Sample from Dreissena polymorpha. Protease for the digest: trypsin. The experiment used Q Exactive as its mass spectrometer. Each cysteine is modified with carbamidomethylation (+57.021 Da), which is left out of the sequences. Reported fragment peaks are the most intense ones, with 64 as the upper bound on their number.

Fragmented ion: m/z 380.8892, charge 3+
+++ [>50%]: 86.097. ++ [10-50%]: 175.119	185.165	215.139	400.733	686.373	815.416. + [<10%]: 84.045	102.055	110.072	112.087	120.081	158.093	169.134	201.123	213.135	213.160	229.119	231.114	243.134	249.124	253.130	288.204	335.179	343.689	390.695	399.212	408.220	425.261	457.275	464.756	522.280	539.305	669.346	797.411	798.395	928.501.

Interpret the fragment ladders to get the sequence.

Precursor m/z 380.8892 at 3+ works out to 1139.646 Da neutral mass.

With water plus a proton (19.018) as the starting point, the y ladder from the C-terminus reads:
y1 175.119: +156.101 = R
y2 288.204: +113.085 = L/I
y3 425.261: +137.057 = H
y4 539.305: +114.044 = N
y5 686.373: +147.068 = F
y6 815.416: +129.043 = E
y7 928.501: +113.085 = L/I
Final y -> MH+: 212.15 = a gap, perhaps L/I + V

Sequence with mass gaps: <212.15>LEFNHLR. L is written for L/I.

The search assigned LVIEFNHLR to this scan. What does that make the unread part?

- LV: calculated 212.152, observed 212.15
Calculated mass 1139.645 Da; observed 1139.646 Da.

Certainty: 0.99
Explained peaks: 175.119 = y(1); 288.204 = y(2); 425.261 = y(3); 213.135 = y(3)(2+); 539.305 = y(4); 686.373 = y(5); 343.689 = y(5)(2+); 815.416 = y(6); 928.501 = y(7); 464.756 = y(7)(2+); 213.160 = b(2); 158.093 = y(1)-NH3; 522.280 = y(4)-NH3; 669.346 = y(5)-NH3; 335.179 = y(5)-NH3(2+); 797.411 = y(6)-H2O; 798.395 = y(6)-NH3; 399.212 = y(6)-H2O(2+); 185.165 = a(2); 215.139 = internal IE-CO; 243.134 = internal IE; 84.045 = Imm-E-H2O; 86.097 = Imm-L/I; 102.055 = Imm-E; 110.072 = Imm-H; 112.087 = Imm-R-NH3; 120.081 = Imm-F